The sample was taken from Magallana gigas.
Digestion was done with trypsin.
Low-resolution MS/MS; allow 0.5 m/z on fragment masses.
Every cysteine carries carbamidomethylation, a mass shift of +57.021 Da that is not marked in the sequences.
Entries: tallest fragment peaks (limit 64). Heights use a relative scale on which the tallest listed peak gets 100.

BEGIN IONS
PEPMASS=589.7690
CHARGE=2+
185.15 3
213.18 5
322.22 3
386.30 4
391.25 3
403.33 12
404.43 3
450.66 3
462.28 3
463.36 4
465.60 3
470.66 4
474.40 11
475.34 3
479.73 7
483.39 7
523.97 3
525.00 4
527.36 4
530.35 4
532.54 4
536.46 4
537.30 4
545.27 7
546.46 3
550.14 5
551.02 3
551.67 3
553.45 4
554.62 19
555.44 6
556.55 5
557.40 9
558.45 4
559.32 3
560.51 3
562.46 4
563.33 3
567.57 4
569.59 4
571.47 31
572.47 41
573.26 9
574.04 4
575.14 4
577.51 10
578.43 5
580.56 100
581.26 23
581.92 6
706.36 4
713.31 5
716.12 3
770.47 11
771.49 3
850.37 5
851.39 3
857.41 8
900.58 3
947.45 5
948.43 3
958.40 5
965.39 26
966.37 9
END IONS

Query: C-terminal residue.
K = lysine.

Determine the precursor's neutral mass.
Subtract 1.00728 from the m/z and multiply the result by 2: 1177.523 Da.

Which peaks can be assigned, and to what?
322.22 = b3+, 463.36 = y5+, 479.73 = y10++, 580.56 = parent-H2O++, 713.31 = y7+, 770.47 = y8+, 771.49 = y8+ iso1, 857.41 = y9+, 958.40 = y10+

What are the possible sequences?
{"GYTSGYSGTGTK": 0.99}

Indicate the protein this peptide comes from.
Uncharacterized protein (CGI_10021602, K1PVB4), residues 27 to 38.

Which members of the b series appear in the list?
b3.